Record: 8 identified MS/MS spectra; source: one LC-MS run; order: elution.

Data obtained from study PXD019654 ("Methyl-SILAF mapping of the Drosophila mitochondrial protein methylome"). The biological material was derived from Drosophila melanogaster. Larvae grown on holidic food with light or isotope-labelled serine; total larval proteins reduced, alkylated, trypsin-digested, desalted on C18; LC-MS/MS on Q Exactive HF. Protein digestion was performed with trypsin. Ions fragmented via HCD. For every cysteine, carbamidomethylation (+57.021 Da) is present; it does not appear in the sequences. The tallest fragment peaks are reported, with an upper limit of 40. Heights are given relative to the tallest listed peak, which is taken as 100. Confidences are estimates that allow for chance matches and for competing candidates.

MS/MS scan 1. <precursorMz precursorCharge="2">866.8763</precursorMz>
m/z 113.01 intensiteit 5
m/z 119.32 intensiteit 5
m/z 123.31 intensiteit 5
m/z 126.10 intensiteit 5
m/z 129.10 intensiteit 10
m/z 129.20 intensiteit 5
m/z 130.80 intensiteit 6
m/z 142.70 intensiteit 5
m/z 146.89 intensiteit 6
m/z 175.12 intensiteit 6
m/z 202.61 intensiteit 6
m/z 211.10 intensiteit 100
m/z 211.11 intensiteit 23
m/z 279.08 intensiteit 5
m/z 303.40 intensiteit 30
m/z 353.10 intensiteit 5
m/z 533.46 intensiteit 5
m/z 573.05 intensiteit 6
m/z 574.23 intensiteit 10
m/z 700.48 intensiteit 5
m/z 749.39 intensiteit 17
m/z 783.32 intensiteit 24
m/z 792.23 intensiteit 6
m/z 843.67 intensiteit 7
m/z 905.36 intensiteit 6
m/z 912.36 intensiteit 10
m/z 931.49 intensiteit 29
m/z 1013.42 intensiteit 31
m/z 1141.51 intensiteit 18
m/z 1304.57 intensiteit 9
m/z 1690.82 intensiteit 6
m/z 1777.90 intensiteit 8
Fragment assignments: 175.12 [y(1) +R], 783.32 [y(6)], 912.36 [y(7) +E], 1013.42 [y(8) +T], 1141.51 [y(9) +K], 1304.57 [y(10) +Y], 574.23 [b(5)-H2O]
Rank 1: EANNYKTEGNNCYR
Reliability: 0.90
Competing matches: nothing close
Chemical formula: C70H105N23O27S | Monoisotopic mass: 1731.7271 Da | Neutral mass: 1731.738 Da | Residues the ladder does not order: E1-N4, G9-Y13

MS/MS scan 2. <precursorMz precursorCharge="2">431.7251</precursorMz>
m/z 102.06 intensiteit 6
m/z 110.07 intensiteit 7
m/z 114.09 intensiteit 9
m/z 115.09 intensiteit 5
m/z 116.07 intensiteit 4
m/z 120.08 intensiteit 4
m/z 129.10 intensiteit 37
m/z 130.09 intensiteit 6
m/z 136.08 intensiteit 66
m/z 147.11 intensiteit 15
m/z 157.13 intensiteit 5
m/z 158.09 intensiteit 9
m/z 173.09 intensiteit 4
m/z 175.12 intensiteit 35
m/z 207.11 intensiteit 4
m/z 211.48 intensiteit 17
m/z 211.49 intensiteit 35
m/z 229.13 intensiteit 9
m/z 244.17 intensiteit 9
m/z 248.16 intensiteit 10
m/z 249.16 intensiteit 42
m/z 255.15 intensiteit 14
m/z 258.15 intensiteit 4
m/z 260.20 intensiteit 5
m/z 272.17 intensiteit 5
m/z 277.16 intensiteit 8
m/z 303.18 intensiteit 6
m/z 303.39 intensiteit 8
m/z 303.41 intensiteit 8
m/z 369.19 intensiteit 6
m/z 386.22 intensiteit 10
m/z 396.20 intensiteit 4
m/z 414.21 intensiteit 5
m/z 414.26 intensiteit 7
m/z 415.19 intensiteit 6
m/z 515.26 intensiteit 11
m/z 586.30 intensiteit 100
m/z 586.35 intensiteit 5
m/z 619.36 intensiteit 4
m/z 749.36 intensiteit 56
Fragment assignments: 175.12 [y(1) +R], 272.17 [y(2) +P], 386.22 [y(3) +N], 515.26 [y(4) +E], 586.30 [y(5) +A], 749.36 [y(6) +Y], 277.16 [b(2) +IY], 158.09 [y(1)-NH3], 255.15 [y(2)-NH3], 369.19 [y(3)-NH3], 249.16 [a(2)], 102.06 [imm(E)], 136.08 [imm(Y)]
Rank 1: IYAENPR
Reliability: 0.99
Competing matches: nothing close
Chemical formula: C38H59N11O12 | Monoisotopic mass: 861.4345 Da | Neutral mass: 861.436 Da | Residues the ladder does not order: none

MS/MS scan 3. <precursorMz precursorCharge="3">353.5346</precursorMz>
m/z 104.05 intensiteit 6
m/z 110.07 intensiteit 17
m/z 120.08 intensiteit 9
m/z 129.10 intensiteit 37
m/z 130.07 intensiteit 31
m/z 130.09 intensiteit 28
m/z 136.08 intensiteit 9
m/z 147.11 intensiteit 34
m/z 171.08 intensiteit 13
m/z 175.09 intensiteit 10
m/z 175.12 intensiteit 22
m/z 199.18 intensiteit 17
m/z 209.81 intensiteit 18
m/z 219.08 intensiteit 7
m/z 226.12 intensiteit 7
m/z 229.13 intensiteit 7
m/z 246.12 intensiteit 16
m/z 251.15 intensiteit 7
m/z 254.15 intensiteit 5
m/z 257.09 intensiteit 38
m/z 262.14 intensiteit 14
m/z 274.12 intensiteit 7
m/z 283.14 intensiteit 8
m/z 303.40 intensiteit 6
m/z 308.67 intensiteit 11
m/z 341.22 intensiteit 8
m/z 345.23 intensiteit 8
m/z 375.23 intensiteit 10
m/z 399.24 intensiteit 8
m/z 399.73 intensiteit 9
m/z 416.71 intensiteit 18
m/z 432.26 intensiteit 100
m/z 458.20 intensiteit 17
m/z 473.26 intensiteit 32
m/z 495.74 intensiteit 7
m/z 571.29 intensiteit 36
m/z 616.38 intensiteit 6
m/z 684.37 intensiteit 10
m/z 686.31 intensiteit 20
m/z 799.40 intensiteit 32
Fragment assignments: 147.11 [y(1) +K], 262.14 [y(2) +D], 375.23 [y(3) +L], 416.71 [y(7)²⁺], 473.26 [y(8)²⁺ +L], 684.37 [b(6)], 129.10 [y(1)-H2O], 130.09 [y(1)-NH3], 199.18 [a(2)], 458.20 [internal ARDD]
Rank 1: ILARDDLDK
Reliability: 0.99
Competing matches: nothing close
Chemical formula: C45H79N13O16 | Monoisotopic mass: 1057.5768 Da | Neutral mass: 1057.582 Da | Residues the ladder does not order: A3-D6

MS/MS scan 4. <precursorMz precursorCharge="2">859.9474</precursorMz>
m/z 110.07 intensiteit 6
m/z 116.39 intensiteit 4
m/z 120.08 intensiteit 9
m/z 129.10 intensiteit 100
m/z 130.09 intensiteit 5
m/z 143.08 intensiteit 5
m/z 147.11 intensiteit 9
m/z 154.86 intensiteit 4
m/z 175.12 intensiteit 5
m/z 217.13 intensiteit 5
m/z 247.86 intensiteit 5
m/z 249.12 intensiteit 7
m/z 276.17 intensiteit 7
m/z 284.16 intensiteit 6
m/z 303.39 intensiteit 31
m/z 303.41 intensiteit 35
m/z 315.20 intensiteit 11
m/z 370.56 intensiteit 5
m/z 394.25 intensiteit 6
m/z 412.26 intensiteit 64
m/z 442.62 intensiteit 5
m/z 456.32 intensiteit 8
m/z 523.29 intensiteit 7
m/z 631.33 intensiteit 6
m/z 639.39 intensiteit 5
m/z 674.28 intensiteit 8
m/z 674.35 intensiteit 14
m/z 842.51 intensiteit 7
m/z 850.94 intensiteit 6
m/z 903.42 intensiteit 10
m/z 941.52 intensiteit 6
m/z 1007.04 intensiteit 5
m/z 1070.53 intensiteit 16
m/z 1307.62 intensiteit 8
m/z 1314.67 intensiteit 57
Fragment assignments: 147.11 [y(1) +K], 315.20 [y(3) +PA], 412.26 [y(4) +P], 639.39 [y(6) +VQ], 941.52 [y(9) +SSQ], 1314.67 [y(12) +PFE], 1307.62 [b(11)], 129.10 [y(1)-H2O], 130.09 [y(1)-NH3], 394.25 [y(4)-H2O], 523.29 [y(5)-NH3], 631.33 [b(5)-H2O], 249.12 [a(2)], 850.94 [prec-H2O²⁺], 276.17 [internal FK], 120.08 [imm(F)]
Rank 1: EFKPFESSQVQPPAK
Reliability: 0.90
Competing matches: nothing close
Chemical formula: C79H119N19O24 | Monoisotopic mass: 1717.8675 Da | Neutral mass: 1717.880 Da | Residues the ladder does not order: E1-K3, P4-E6, S7-Q9, V10-Q11, P13-A14

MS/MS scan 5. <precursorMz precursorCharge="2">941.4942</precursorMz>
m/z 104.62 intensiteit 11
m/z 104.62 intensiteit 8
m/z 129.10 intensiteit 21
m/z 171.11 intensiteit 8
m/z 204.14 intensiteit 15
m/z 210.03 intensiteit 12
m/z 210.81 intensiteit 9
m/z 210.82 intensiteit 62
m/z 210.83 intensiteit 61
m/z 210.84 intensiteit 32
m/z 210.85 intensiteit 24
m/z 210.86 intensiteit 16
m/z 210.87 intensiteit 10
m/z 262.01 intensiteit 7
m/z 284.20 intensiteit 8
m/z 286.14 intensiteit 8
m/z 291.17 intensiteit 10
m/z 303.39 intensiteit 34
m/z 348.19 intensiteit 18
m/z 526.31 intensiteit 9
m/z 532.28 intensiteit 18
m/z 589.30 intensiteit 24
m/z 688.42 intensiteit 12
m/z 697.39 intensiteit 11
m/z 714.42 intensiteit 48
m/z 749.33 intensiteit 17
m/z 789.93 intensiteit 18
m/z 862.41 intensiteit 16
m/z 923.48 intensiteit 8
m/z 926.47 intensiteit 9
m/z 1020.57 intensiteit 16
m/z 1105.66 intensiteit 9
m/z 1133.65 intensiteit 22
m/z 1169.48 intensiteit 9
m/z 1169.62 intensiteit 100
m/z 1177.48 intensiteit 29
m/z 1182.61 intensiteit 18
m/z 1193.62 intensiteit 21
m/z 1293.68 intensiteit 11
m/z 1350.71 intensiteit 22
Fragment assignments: 204.14 [y(2) +GK], 291.17 [y(3) +S], 348.19 [y(4) +G], 532.28 [y(6) +PS], 589.30 [y(7) +G], 749.33 [y(8) +C], 862.41 [y(9) +L], 789.93 [y(16)²⁺], 1020.57 [b(10)], 1133.65 [b(11) +L], 1293.68 [b(12) +C], 1350.71 [b(13) +G], 129.10 [y(1)-H2O], 1105.66 [a(11)]
Rank 1: MTAPGPRPLVLCGPSGSGK
Reliability: 0.90
Competing matches: nothing close
Chemical formula: C80H136N24O24S2 | Monoisotopic mass: 1880.9601 Da | Neutral mass: 1880.974 Da | Residues the ladder does not order: M1-A3, P4-V10, P14-S15, G18-K19

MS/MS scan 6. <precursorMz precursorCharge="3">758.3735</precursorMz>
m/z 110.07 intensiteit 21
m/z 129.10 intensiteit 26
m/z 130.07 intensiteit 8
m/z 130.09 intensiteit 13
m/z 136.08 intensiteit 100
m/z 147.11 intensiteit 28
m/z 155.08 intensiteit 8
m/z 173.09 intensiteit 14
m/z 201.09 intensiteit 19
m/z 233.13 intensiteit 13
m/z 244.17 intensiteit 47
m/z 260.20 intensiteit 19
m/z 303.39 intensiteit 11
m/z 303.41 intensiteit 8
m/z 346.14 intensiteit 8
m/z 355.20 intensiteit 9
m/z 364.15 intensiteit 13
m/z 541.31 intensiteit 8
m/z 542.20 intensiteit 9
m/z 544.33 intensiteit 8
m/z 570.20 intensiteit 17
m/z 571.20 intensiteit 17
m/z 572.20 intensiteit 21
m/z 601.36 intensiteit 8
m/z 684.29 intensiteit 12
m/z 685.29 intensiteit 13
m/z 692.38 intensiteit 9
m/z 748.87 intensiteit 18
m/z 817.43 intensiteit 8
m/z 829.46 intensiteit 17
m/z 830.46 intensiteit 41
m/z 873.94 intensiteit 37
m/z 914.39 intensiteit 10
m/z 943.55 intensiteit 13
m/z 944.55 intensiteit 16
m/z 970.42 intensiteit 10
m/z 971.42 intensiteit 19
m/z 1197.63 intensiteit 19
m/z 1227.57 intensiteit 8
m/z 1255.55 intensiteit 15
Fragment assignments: 147.11 [y(1) +K], 244.17 [y(2) +P], 1197.63 [y(10)], 873.94 [y(15)²⁺], 201.09 [b(2) +EA], 364.15 [b(3) +Y], 129.10 [y(1)-H2O], 130.09 [y(1)-NH3], 355.20 [y(3)-H2O], 346.14 [b(3)-H2O], 173.09 [a(2)], 136.08 [imm(Y)]
Rank 1: EAYYPYSTTPNKVEAWEPK
Reliability: 0.90
Competing matches: nothing close
Chemical formula: C106H149N23O33 | Monoisotopic mass: 2272.0688 Da | Neutral mass: 2272.099 Da | Residues the ladder does not order: E1-A2, P5-T9, P10-E17

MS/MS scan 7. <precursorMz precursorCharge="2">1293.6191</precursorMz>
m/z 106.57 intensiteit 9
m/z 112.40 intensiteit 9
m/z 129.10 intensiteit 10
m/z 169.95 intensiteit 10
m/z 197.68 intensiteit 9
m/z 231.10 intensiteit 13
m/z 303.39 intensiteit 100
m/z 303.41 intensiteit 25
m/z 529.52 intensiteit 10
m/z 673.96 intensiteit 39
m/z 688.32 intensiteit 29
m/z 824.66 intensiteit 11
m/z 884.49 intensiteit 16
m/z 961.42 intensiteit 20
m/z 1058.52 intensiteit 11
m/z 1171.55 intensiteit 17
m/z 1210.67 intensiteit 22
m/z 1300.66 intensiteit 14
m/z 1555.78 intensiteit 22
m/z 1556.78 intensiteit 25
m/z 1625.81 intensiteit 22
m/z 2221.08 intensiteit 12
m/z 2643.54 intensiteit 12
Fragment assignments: 1058.52 [y(9)], 1300.66 [y(11) +EL], 1625.81 [y(14) +PLD], 231.10 [b(2) +TE], 688.32 [b(6)], 961.42 [b(9) +SGE], 1171.55 [b(11) +PL], 129.10 [y(1)-H2O]
Rank 1: TEVDKDSGEPLDELSHESSVWVK
Reliability: 0.90
Competing matches: nothing close
Chemical formula: C111H172N28O43 | Monoisotopic mass: 2585.2133 Da | Neutral mass: 2585.224 Da | Residues the ladder does not order: T1-E2, V3-D6, S7-E9, P10-L11, E13-L14, S15-K23

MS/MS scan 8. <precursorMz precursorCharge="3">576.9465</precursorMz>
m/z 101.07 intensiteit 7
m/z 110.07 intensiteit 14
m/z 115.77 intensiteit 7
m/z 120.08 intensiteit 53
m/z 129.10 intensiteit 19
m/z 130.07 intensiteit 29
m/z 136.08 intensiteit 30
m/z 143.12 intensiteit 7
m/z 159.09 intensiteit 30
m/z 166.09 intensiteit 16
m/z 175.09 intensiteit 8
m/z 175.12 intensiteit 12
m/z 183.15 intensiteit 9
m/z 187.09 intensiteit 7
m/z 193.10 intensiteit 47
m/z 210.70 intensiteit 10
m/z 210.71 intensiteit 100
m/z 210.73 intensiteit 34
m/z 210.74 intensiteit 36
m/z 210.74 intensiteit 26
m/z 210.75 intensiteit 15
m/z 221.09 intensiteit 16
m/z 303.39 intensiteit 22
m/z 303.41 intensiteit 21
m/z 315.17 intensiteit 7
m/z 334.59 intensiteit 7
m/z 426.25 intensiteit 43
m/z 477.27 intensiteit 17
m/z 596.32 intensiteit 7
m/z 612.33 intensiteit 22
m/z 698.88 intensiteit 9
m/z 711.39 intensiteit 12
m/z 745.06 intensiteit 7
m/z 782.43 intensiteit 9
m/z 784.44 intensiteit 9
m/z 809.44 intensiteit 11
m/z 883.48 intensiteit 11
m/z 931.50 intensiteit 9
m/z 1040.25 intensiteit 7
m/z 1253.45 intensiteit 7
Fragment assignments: 175.12 [y(1) +R], 426.25 [y(4) +PGP], 612.33 [y(5) +W], 711.39 [y(6) +V], 782.43 [y(7) +A], 883.48 [y(8) +T], 175.09 [a(2)], 101.07 [imm(Q)], 159.09 [imm(W)]
Rank 1: MAVDQDWTAVWPGPR
Reliability: 0.90
Competing matches: nothing close
Chemical formula: C78H113N21O22S | Monoisotopic mass: 1727.8090 Da | Neutral mass: 1727.818 Da | Residues the ladder does not order: M1-W7, P12-P14